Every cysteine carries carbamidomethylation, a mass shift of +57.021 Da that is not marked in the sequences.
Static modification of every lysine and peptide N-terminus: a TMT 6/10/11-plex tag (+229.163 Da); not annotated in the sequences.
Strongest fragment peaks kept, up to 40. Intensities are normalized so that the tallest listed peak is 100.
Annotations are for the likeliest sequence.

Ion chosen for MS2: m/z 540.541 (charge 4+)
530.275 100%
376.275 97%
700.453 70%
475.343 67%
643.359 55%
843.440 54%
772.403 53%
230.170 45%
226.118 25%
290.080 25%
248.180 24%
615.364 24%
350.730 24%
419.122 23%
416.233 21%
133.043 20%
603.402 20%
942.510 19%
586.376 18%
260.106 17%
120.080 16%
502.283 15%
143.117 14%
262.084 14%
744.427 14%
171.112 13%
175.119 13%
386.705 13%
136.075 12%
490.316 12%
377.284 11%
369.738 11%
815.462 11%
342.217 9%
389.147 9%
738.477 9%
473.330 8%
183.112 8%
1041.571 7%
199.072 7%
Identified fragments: 376.275: y1 +K | 475.343: y2 +V | 603.402: y3 +Q | 700.453: y4 +P | 350.730: y4++ | 416.233: b2 +GE | 530.275: b3 +N | 643.359: b4 +L | 772.403: b5 +E | 843.440: b6 +A | 942.510: b7 +V | 1041.571: b8 +V | 586.376: y3-NH3 | 342.217: y4-NH3++ | 502.283: a3 | 615.364: a4 | 143.117: internal AV-CO | 171.112: internal AV | 226.118: internal PQ | 260.106: internal VC | 262.084: internal CE-CO | 290.080: internal CE | 389.147: internal VCE | 419.122: internal CEE | 133.043: imm C(cam) | 230.170: intact tag
Possible sequences:
  GENLEAVVCEEPQVK (confident, 99%)
Modified residues: only the fixed ones | Chemical formula: C87[13C]8H157N21[15N]2O31S | Calculated monoisotopic mass: 2158.1346 Da | Cleavages seen: 11 of 14 | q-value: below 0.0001 | Precursor neutral mass: 2158.135 Da

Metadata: Species sampled: Homo sapiens. Experimental condition: strain: SaOS-2; material: osteosarcoma cells; tmt mix: MST4 overexpression and empty vector control, three replicates each. The enzyme used for digestion was trypsin. How were the spectra acquired? On Orbitrap Fusion, using HCD.